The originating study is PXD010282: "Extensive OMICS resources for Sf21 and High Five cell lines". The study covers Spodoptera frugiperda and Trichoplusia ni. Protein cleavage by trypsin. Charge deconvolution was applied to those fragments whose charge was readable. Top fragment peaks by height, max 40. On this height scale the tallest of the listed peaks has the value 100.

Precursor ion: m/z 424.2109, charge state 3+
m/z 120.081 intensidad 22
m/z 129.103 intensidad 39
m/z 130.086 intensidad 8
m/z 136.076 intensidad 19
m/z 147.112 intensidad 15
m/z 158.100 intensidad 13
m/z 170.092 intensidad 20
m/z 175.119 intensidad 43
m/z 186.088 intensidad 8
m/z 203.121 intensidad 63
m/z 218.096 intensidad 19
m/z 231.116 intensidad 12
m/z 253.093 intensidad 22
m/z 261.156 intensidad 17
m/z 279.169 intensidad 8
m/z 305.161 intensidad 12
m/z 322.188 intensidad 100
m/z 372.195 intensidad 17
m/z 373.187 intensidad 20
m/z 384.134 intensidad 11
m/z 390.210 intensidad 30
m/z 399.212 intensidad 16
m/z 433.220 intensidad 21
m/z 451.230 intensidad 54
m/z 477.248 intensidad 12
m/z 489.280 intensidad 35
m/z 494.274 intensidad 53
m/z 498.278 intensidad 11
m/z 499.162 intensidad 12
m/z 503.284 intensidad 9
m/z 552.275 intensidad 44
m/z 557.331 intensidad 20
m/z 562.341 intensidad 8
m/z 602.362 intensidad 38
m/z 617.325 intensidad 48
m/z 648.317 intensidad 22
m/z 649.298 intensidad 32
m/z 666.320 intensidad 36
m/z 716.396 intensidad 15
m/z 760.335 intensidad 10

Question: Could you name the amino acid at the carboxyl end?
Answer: Arginine (R)

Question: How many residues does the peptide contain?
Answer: The peptide has 10 residues.

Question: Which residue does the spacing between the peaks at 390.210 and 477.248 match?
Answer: A difference of 87.038 is observed; it matches serine (S), residue mass 87.032.

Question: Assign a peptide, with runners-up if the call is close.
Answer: KFNSQNTEFR
Certainty: confident

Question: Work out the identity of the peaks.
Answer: 322.188 (y2); 451.230 (y3); 552.275 (y4); 175.119 (y1); 666.320 (y5); 649.298 (y5-17); 390.210 (b3); 120.081 (imm F); 648.317 (y5-18); 433.220 (y3-18); 373.187 (b3-17); 305.161 (y2-17); 477.248 (b4)